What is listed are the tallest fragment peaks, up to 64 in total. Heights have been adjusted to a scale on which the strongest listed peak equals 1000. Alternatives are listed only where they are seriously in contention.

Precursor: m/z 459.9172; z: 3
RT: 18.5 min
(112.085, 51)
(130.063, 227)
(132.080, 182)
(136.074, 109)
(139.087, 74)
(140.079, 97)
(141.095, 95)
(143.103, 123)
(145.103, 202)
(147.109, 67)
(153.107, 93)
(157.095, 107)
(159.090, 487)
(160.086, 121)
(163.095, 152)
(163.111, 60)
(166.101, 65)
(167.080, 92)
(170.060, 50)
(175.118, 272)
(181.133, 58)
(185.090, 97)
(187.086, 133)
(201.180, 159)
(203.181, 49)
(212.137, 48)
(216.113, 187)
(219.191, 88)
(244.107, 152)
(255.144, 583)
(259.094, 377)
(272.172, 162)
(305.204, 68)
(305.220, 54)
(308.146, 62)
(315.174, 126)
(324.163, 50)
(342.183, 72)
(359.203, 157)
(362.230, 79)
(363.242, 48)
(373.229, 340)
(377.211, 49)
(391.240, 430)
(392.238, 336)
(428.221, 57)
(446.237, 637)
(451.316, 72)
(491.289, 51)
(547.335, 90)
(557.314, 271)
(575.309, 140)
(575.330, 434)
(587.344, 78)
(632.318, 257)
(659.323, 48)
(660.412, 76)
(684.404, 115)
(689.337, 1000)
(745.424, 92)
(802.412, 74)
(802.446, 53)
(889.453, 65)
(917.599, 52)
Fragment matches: 112.09 imm R-17, 159.09 imm W, 175.12 y1, 216.11 GW-28 internal, 244.11 GW internal, 255.14 y2-17, 272.17 y2, 308.15 y5-17^2, 342.18 y3-17, 359.20 y3, 392.24 b1, 428.22 y4-18, 446.24 y4, 632.32 y5, 689.34 y6, 802.41 y7, 889.45 y8
Interpretation: [iTRAQ8plex]-SPSIGWSSPR - very strong
Modifications: an iTRAQ 8-plex tag on the N-terminus; Elemental formula: C54[13C]7H96N17[15N]O18; Error: -4.2 ppm; Cleavages seen: 9 of 9; Source protein: Large ribosomal subunit protein eL32 (rpl32e, A0A097QTH3); Order not fixed by the main ion series: none

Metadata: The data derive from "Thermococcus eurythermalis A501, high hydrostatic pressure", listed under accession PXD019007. The biological material was derived from Thermococcus eurythermalis. The sample: strain: A501; material: cells; medium: Thermococcales rich medium; genome: CP008887-CP008888. Enzyme: trypsin. Note that the instrument was TripleTOF 5600.